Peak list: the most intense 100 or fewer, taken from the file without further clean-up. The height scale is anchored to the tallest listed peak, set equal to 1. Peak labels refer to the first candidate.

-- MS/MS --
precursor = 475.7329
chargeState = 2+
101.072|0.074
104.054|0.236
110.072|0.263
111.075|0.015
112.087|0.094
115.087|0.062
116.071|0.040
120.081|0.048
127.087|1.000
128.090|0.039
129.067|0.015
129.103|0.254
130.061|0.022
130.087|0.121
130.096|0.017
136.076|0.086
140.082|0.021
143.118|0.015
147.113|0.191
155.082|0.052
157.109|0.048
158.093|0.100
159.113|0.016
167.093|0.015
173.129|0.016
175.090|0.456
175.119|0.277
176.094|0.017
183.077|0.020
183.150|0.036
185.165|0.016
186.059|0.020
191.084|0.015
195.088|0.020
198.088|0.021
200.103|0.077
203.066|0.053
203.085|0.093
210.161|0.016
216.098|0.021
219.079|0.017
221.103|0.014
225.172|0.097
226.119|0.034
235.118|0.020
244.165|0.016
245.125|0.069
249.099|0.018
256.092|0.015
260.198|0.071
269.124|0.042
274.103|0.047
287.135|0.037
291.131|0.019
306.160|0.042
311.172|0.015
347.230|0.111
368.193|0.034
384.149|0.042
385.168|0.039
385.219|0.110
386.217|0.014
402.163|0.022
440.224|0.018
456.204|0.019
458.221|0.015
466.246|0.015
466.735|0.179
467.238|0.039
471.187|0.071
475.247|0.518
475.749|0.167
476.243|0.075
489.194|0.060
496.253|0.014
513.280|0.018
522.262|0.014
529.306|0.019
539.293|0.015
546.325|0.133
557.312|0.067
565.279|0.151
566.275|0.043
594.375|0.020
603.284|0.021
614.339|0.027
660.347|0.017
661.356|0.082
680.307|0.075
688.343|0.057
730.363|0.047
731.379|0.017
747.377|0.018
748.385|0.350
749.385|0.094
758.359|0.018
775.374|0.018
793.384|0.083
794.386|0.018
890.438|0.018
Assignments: y1 +K 147.113, y2 +I 260.198, y3 +S 347.230, y5 +AQ 546.325, y6 +D 661.356, y7 +S 748.385, b2 +AM 203.085, y1-H2O 129.103, y1-NH3 130.087, y5-NH3 529.306, a2 175.090, p-H2O^2+ 466.735, int. SDA-H2O 256.092, int. AQS-H2O 269.124, int. SDA 274.103, int. AQS 287.135, int. SDAQ 402.163, immonium Q 101.072, immonium M 104.054, a2 isotope 176.094, p-H2O^2+ isotope 467.238, y7 isotope 749.385
Possible peptides:
1) AMSDAQSIK, probability 99%
Elemental formula: C38H67N11O15S
Theoretical neutral mass: 949.4539 Da
Error: -2.8 ppm
Explained intensity: 35%
Backbone bonds with an ion: 6 of 8
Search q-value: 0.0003
From protein: Large ribosomal subunit protein mL61 (mrp49, Q7RWZ7)
Position in protein: 189-197
Neutral mass: 949.451 Da

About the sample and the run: Sampled organism(s): Neurospora crassa. Recorded for this sample: strain: FGSC 2489; genotype: wild type; medium: Vogel's salts, pre-grown on 2% sucrose; treatment: cellobiose; dose: 0.5%; time: 2 minute. Digestion: trypsin. Instrument = Q Exactive.